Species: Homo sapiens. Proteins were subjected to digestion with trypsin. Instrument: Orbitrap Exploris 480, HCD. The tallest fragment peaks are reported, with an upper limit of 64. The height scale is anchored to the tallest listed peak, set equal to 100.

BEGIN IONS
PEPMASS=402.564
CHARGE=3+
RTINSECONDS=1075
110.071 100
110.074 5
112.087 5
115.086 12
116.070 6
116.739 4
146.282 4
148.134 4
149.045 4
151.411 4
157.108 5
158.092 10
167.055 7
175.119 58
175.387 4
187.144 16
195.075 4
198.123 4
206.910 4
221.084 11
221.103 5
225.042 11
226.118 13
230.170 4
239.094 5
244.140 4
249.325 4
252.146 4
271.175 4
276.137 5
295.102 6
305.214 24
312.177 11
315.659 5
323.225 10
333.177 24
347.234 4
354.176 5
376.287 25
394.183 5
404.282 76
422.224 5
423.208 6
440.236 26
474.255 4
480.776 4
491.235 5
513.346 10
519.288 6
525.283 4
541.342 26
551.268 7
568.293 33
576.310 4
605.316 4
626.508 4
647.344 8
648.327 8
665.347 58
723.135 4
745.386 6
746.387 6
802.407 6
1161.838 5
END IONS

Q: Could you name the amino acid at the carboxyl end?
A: That is arginine (R).

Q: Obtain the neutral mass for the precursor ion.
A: 1204.670 Da, from (m/z − 1.00728) × 3.

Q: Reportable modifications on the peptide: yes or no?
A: Affirmative: a TMTpro tag on the N-terminus.

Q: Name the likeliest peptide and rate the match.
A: [TMTpro]-VHPQQHR, 99%

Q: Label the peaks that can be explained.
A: y1 (175.119); y2 (312.177); y3 (440.236); y4 (568.293); y5 (665.347); y5²⁺ (333.177); y6 (802.407); b1 (404.282); b2 (541.342); b2²⁺ (271.175); y1-H2O (157.108); y1-NH3 (158.092); y3-H2O (422.224); y3-NH3 (423.208); y4-NH3 (551.268); y4-NH3²⁺ (276.137); a1 (376.287); a2 (513.346); internal PQ-CO (198.123); internal PQ (226.118); internal PQQ (354.176); internal QQH (394.183); internal HPQQ (491.235); Imm-H (110.071); Imm-R-NH3 (112.087); tag ion (305.214)

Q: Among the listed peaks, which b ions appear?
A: b1 and b2.

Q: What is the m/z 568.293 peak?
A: m/z 568.293: y4, the last 4 residues (QQHR), charge 1+.